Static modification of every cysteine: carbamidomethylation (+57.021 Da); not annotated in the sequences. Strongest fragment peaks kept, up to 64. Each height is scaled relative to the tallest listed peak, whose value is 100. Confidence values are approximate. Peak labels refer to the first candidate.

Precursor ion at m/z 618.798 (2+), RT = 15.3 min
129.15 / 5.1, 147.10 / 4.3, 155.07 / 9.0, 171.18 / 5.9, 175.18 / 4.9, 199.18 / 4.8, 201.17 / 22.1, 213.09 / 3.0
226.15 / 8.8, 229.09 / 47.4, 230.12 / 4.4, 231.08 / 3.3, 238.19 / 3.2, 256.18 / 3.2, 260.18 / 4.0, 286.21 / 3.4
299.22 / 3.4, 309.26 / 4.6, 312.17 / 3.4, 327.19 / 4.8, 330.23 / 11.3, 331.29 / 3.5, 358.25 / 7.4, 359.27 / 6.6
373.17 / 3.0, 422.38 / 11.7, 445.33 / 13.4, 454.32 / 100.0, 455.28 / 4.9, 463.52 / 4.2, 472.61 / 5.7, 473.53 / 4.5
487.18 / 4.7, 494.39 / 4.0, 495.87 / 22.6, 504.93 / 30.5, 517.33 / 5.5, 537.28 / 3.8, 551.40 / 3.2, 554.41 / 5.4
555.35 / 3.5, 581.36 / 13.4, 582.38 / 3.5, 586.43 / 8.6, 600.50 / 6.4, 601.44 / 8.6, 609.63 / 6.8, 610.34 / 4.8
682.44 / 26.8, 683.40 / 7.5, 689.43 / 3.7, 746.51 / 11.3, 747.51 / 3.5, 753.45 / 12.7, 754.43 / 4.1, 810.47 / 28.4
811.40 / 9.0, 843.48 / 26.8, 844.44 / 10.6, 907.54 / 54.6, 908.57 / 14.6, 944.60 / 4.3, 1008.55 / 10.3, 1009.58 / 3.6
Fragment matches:
mz,ion
175.18,y1
494.39,y4
581.36,y5
682.44,y6
753.45,y7
810.47,y8
907.54,y9
454.32,y9²⁺
1008.55,y10
504.93,y10²⁺
229.09,b2
330.23,b3
555.35,b6
445.33,y9-H2O²⁺
495.87,y10-H2O²⁺
312.17,b3-H2O
537.28,b6-H2O
201.17,a2
582.38,y5 iso1
683.40,y6 iso1
754.43,y7 iso1
811.40,y8 iso1
908.57,y9 iso1
1009.58,y10 iso1
Rank 1: VETPGATSAM[+15.9949]TR
Match confidence: very strong, 99%
Modified residues: oxidation on M10 | Formula: C49H85N15O20S | Calculated monoisotopic mass: 1235.5816 Da | Explained intensity: 65% | Cleavages seen: 8 of 11 | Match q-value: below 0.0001 | Protein match: Uncharacterized protein (TGME49_224700, S8F0H4) | Organism: Toxoplasma gondii | Stretches of unproven order: V1-E2, A9-T11

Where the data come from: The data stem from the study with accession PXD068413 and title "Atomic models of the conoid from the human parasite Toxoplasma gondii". Species of origin: Toxoplasma gondii. Proteins were cut into peptides with trypsin. Spectra were acquired on Orbitrap Eclipse. Fragment masses are of low resolution, good to about 0.5 m/z.